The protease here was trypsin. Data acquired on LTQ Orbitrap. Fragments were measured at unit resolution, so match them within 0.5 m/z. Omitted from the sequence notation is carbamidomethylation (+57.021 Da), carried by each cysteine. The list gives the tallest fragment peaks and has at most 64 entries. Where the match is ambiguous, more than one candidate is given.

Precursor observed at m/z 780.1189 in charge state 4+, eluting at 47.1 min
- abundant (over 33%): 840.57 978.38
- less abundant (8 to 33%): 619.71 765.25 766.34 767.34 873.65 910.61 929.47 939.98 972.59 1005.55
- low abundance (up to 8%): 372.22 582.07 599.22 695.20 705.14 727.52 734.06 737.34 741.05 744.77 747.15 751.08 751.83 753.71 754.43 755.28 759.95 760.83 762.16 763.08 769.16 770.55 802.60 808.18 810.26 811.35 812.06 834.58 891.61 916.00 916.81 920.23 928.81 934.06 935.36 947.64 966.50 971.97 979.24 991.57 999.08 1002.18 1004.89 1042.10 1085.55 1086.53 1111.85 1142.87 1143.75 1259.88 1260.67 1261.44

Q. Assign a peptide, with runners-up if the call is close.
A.
  NADAQVPHDSPEPAAHPNLCGIDHEALNK	0.99

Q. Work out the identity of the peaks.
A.
741.05,y_13++
928.81,y_17++
619.71,y_17+++
1042.10,y_19++
695.20,y_19+++
1085.55,y_20++
840.57,y_23+++
873.65,y_24+++
939.98,y_26+++
978.38,y_27+++
599.22,b_6+
751.08,b_15++

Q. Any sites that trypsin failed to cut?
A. Zero.

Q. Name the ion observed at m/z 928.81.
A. At m/z 928.81 the ion is y_17++, which denotes the last 17 residues (PAAHPNLCGIDHEALNK), charge 2+.

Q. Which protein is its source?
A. Putative ribosome-binding factor A, mitochondrial (Rbfa, Q6P3B9), residues 218 to 246.